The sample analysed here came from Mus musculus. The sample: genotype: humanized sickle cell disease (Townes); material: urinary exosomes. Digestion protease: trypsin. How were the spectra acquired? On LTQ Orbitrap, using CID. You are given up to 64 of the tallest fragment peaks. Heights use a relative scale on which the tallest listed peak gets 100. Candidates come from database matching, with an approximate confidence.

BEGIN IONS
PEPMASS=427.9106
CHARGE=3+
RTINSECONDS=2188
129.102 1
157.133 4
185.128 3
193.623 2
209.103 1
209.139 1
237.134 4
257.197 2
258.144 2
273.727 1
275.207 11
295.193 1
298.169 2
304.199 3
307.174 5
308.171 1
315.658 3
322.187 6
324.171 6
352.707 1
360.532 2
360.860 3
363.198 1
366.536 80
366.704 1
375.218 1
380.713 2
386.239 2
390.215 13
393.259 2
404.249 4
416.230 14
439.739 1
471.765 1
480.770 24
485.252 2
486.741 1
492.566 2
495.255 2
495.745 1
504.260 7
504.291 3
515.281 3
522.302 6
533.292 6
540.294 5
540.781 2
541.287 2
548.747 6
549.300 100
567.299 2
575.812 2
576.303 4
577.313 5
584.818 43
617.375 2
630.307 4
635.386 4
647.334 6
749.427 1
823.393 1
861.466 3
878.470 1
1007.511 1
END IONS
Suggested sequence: IAHVTLNEEKK
Posterior probability: 0.99
Chemical formula: C56H96N16O18
Theoretical neutral mass: 1280.7089 Da
Error: +0.9 ppm
Explained intensity: 88%
Cleavages seen: 9 of 10
Protein match: Meprin A subunit alpha (Mep1a, P28825)
Position in protein: 389-399
Measured neutral mass: 1280.710 Da
Residues the ladder does not order: none
Fragment assignments: 549.300 [y9++]; 366.536 [y9+++]; 584.818 [y10++]; 480.770 [y8++]; 390.215 [y10+++]; 275.207 [y2]; 504.260 [b9++]; 533.292 [y4]; 322.187 [b3]; 522.302 [b5]; 324.171 [y5++]; 647.334 [y5]; 540.294 [y9-H2O++]; 630.307 [y5-NH3]; 576.303 [y10-NH3++]; 635.386 [b6]; 157.133 [a2]; 404.249 [y3]; 237.134 [int. HV]; 315.658 [y5-NH3++]; 185.128 [b2]; 504.291 [b5-H2O]; 515.281 [y4-H2O]; 861.466 [y7]; 617.375 [b6-H2O]; 257.197 [y2-H2O]; 386.239 [y3-H2O]; 380.713 [y6++]; 575.812 [y10-H2O++]; 541.287 [y9-NH3++ isotope]; 258.144 [y4-H2O++]; 193.623 [y3-H2O++]; 540.781 [y9-NH3++]; 495.255 [b9-H2O++]; 878.470 [b8]; 749.427 [b7]; 375.218 [b7++]; 129.102 [y1-H2O]; 495.745 [b9-NH3++]; 439.739 [b8++]; 209.103 [int. AH]; 1007.511 [b9]; 209.139 [int. HV-CO]; 471.765 [y8-H2O++]; 308.171 [int. AHV]; 366.704 [b7-NH3++]